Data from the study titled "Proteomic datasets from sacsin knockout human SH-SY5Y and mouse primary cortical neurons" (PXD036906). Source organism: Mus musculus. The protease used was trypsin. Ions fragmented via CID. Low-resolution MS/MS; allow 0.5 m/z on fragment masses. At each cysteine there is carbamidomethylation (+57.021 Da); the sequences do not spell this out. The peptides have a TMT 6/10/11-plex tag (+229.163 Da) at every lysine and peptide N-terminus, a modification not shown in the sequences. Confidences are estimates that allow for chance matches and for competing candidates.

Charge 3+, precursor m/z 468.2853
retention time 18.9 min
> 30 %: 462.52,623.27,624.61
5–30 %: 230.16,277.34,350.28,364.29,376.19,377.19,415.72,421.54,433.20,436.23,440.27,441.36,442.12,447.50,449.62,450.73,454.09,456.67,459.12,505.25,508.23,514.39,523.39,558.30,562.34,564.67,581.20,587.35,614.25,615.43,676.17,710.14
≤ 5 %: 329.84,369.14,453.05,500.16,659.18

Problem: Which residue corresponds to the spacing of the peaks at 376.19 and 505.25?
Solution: They sit 129.06 apart, and that matches glutamate (E) (residue mass 129.04).

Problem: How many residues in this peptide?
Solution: It contains 8 residues.

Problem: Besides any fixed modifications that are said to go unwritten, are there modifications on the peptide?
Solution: No modifications to list.

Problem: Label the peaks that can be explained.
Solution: 376.19 y1+ +K; 505.25 y2+ +E; 562.34 y3+ +G; 676.17 y4+ +N; 364.29 b4++; 421.54 b5++ +N; 449.62 b6++ +G; 514.39 b7++ +E; 462.52 prec-H2O+++; 377.19 y1+ isotope

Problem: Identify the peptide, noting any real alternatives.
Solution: RVIENGEK - confident

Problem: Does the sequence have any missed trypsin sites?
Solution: Missed sites: 1, after R1.

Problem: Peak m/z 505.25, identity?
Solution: The peak at m/z 505.25 comes from y2+, that is, the last 2 residues (EK), charge 1+.

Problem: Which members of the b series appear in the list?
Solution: b4, b5, b6 and b7.

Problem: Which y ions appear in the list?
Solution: y1, y2, y3 and y4.